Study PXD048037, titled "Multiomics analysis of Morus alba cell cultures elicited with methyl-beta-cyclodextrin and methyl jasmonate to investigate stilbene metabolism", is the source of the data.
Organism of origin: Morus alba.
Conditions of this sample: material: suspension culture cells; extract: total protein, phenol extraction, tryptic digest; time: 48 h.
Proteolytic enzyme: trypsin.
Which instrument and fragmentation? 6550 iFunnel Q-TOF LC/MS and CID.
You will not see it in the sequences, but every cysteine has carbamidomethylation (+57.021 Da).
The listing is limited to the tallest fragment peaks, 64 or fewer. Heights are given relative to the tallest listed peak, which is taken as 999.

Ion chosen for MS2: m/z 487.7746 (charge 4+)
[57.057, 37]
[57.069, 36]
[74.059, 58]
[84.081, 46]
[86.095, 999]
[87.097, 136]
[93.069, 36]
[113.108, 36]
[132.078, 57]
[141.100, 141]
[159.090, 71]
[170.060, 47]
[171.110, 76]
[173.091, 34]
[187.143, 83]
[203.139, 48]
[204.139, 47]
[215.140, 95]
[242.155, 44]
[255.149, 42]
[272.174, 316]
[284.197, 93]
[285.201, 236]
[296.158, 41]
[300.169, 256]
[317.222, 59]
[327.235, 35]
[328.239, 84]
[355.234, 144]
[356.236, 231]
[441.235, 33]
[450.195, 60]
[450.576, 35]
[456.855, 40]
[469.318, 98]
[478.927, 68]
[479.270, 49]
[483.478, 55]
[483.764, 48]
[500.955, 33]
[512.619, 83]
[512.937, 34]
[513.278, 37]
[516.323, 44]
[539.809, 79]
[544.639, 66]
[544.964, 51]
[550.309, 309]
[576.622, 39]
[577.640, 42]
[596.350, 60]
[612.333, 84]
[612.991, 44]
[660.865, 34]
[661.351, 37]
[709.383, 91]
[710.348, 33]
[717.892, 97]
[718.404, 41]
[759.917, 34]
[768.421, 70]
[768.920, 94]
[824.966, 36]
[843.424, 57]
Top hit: IWITNEIIHNPTVNKR (prob. 0.99)
Mass error: +0.1 ppm
Share of listed intensity explained: 58%
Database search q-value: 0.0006
Precursor neutral mass: 1947.069 Da
Order taken from the database: I8-T12, V13-R16
Marked peaks: 86.10: immonium L/I | 272.17: a2 | 550.31: y14 3+ | 300.17: b2 | 285.20: y2-H2O | 717.89: y12 2+ | 215.14: int(IT) | 768.92: y13 2+ isotope | 709.38: y12-NH3 2+ | 612.33: y15 3+ | 187.14: int(IT-CO) | 512.62: y13 3+ | 539.81: y9 2+ | 159.09: immonium W | 768.42: y13 2+ | 478.93: y12 3+ | 596.35: y10 2+ | 74.06: immonium T | 84.08: immonium K-NH3 | 516.32: y4 | 824.97: y14 2+ | 660.87: y11 2+ | 759.92: y13-NH3 2+